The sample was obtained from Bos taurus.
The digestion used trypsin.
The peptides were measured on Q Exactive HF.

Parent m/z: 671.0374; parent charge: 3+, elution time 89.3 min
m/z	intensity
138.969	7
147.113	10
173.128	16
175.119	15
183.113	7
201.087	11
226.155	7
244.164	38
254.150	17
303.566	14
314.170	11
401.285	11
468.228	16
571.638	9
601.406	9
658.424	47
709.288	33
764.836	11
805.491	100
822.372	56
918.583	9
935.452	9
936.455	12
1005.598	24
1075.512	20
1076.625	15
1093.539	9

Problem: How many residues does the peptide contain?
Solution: Peptide length = 18 residues.

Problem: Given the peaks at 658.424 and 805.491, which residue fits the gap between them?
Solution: That is a gap of 147.067, so it matches phenylalanine (F) (residue mass 147.068).

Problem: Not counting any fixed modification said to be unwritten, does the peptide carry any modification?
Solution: No reportable modification.

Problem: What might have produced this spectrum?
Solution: NHLDDNILASIFGSLLLR
Confidence: 0.99

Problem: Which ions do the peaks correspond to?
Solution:
175.119 → y1
401.285 → y3
468.228 → b8^2+
601.406 → y5
658.424 → y6
709.288 → b6
805.491 → y7
822.372 → b7
918.583 → y8
935.452 → b8
1005.598 → y9
1075.512 → b10-18
1076.625 → y10
1093.539 → b10

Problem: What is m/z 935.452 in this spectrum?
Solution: m/z 935.452: b8, the first 8 residues (NHLDDNIL), charge 1+.

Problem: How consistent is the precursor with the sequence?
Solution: The theoretical value, m/z 671.0372, yields a relative error of +0.3 ppm.

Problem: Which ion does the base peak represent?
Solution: m/z: 805.491 | Ion: y7 | Description: the last 7 residues (FGSLLLR), charge 1+

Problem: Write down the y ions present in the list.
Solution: y1, y3, y5, y6, y7, y8, y9 and y10.